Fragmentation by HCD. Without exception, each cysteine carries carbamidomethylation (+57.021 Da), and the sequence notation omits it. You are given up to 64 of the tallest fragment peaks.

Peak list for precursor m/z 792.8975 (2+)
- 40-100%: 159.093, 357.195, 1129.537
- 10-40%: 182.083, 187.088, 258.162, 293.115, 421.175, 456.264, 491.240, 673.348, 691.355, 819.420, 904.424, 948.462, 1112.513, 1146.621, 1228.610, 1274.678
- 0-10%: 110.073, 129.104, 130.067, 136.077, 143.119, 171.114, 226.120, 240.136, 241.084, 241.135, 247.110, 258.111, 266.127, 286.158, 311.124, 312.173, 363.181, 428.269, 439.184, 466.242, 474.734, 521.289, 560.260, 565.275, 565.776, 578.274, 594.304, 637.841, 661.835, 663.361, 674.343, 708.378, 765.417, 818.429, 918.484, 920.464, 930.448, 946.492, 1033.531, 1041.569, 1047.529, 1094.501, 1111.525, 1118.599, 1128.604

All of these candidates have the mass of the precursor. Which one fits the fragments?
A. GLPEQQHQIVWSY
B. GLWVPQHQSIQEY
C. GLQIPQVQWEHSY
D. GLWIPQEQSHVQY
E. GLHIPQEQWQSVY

B

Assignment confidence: 0.99
Labelled peaks: 182.083 y1; 311.124 y2; 439.184 y3; 904.424 y7; 1129.537 y9; 565.275 y9++; 1228.610 y10; 171.114 b2; 357.195 b3; 456.264 b4; 818.429 b7; 946.492 b8; 1033.531 b9; 1146.621 b10; 1274.678 b11; 637.841 b11++; 293.115 y2-H2O; 421.175 y3-H2O; 1111.525 y9-H2O; 1112.513 y9-NH3; 663.361 b6-H2O; 1128.604 b10-H2O; 143.119 a2; 428.269 a4; 226.120 int(PQ); 258.111 int(QE); 258.162 int(WV-CO); 266.127 int(QH); 286.158 int(WV); 363.181 int(PQH); 466.242 int(HQSI); 491.240 int(PQHQ); 578.274 int(PQHQS); 691.355 int(PQHQSI); 110.073 H immonium; 136.077 Y immonium; 159.093 W immonium; 565.776 y9++ 13C